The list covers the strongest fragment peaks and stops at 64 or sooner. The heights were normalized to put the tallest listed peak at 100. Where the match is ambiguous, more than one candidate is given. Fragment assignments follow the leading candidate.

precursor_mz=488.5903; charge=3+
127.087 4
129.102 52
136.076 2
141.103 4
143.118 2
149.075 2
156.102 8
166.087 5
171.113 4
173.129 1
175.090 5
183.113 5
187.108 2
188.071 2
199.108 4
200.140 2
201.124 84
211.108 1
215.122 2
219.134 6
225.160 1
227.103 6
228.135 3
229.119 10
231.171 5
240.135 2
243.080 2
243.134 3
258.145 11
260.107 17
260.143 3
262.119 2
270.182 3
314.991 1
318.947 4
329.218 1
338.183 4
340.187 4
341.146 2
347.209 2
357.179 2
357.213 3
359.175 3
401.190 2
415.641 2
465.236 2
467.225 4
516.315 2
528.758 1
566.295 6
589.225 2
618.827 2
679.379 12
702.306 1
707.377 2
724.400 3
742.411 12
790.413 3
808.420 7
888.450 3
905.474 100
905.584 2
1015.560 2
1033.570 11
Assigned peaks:
338.183 → y2 +RY
467.225 → y3 +E
566.295 → y4 +V
679.379 → y5 +L
808.420 → y6 +E
905.474 → y7 +P
1033.570 → y8 +K
229.119 → b2 +DI
790.413 → y6-18
888.450 → y7-17
1015.560 → y8-18
211.108 → b2-18
201.124 → a2
199.108 → int PE-28
227.103 → int PE
243.134 → int EL
260.143 → int MK
340.187 → int PEL
724.400 → int PELVER
136.076 → imm. Y
Candidates, best first:
* DIAMKPELVERY (very strong)
PTMs: none | Elemental formula: C65H106N16O20S | Theoretical neutral mass: 1462.7490 Da | Precursor error: +0.0 ppm | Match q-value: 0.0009 | Taxon: Caenorhabditis elegans | Precursor neutral mass: 1462.749 Da | Order not shown by the fragments: D1-I2, A3-M4, R11-Y12

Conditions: Sample source (organism): Caenorhabditis elegans. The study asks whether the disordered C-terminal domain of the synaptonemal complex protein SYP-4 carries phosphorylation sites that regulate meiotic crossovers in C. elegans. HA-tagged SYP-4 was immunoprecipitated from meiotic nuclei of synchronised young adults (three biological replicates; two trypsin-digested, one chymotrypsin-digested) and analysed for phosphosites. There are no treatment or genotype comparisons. The sample: strain: syp-4::ha(ie29); gfp::cosa-1(meIs8); genotype: HA-tagged SYP-4, GFP-tagged COSA-1; material: meiotic nuclei from germline; time: young adult (48 hours after L1); medium: peptone-enriched nematode growth medium with E. coli OP50; treatment: bait: anti-HA antibody (SYP-4::HA); extract: anti-HA immunoprecipitation, in-gel digestion. The peptides result from digestion with chymotrypsin.